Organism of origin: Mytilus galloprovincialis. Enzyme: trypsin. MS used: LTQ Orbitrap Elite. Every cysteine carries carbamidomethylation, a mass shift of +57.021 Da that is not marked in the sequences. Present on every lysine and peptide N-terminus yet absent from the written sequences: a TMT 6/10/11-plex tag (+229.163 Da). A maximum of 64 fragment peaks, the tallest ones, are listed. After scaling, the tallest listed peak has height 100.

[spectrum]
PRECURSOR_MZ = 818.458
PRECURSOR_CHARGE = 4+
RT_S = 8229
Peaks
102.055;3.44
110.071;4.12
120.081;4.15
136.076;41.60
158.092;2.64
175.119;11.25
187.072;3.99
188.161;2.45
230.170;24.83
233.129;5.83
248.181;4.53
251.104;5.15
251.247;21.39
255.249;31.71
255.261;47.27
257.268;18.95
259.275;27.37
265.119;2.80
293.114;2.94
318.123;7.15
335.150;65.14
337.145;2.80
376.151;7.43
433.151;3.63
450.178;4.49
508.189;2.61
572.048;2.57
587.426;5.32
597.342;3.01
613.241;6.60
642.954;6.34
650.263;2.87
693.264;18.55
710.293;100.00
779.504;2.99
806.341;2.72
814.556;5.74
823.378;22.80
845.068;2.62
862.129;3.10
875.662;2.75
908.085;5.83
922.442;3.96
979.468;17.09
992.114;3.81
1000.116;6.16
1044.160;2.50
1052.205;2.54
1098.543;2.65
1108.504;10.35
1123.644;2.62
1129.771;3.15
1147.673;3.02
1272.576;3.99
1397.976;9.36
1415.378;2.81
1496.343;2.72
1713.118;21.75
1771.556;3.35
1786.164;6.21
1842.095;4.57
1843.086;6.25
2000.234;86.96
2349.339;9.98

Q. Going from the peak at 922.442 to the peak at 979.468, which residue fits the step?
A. The distance between the peaks is 57.026, which fits the residue mass of glycine (G), 57.021.

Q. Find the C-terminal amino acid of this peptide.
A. R = arginine.

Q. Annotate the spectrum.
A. 102.055 (imm E) | 136.076 (imm Y) | 158.092 (y1-NH3) | 175.119 (y1) | 187.072 (internal AD) | 230.170 (intact tag) | 265.119 (internal YE-CO) | 293.114 (internal YE) | 318.123 (y2-NH3) | 335.150 (y2) | 376.151 (internal PYD) | 433.151 (y3-NH3) | 450.178 (y3) | 587.426 (b1) | 613.241 (y4) | 642.954 (b5(2+)) | 693.264 (y5-NH3) | 710.293 (y5) | 806.341 (y6-NH3) | 814.556 (b3) | 823.378 (y6) | 922.442 (y7) | 979.468 (y8) | 992.114 (b12-NH3(2+)) | 1108.504 (y9) | 1397.976 (b6) | 1713.118 (b9) | 2000.234 (b12)

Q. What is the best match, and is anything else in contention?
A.
#1 KVQLKLTVDTADYEGVIPYDCR [0.99]

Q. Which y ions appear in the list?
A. y1, y2, y3, y4, y5, y6, y7, y8 and y9.

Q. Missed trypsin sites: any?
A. 2 (after K1 and K5).

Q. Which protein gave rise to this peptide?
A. ZP domain-containing protein (MGAL_10B092355B, A0A8B6GH00), residues 196 to 217.

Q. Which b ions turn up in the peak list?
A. b1, b3, b5, b6, b9 and b12.